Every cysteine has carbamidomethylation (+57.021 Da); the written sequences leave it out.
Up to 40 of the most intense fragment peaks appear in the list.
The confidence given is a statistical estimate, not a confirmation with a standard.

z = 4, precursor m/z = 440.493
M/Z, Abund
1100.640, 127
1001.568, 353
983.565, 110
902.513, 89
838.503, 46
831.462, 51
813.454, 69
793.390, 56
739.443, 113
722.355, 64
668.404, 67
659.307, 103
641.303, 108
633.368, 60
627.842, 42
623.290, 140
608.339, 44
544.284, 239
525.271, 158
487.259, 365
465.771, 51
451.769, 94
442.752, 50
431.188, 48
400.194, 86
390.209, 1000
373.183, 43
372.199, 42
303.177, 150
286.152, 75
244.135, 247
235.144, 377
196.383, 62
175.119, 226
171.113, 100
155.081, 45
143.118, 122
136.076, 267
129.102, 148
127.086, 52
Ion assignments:
175.119 → y1 +R
303.177 → y2 +Q
390.209 → y3 +S
487.259 → y4 +P
244.135 → y4++
544.284 → y5 +G
659.307 → y6 +D
633.368 → b5
831.462 → b7 +PT
465.771 → b8++ +V
1001.568 → b9 +A
1100.640 → b10 +V
608.339 → b11++ +D
286.152 → y2-NH3
372.199 → y3-H2O
373.183 → y3-NH3
641.303 → y6-H2O
813.454 → b7-H2O
983.565 → b9-H2O
627.842 → b12-H2O++
235.144 → a2
127.086 → GP-CO internal
143.118 → VA-CO internal
155.081 → GP internal
171.113 → VA internal
136.076 → imm. Y
Peptide matches:
  VYKKNPTVAVDGPSQR	0.99
Mods: none | Formula: C77H127N23O24 | Theoretical neutral mass: 1757.9424 Da | Intensity explained: 79% | Bonds covered: 10 of 15 | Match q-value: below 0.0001 | Source protein: Uncharacterized protein (SMACR_00634, A0A8S8ZTG5) | Location: 613-628 | Protein's organism: Sordaria macrospora | Neutral mass: 1757.943 Da | Residues the ladder does not order: V1-N5, P6-T7

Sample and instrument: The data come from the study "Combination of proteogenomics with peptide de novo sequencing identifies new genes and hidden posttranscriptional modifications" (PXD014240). Material from Sordaria macrospora was analysed. Experimental condition: strain: R19027 (wild type); genotype: wild type; genome: PRJNA391581; material: mycelium; time: 7 days; medium: BMM liquid medium; method: trypsin digestion, pH 8. Digestion: trypsin.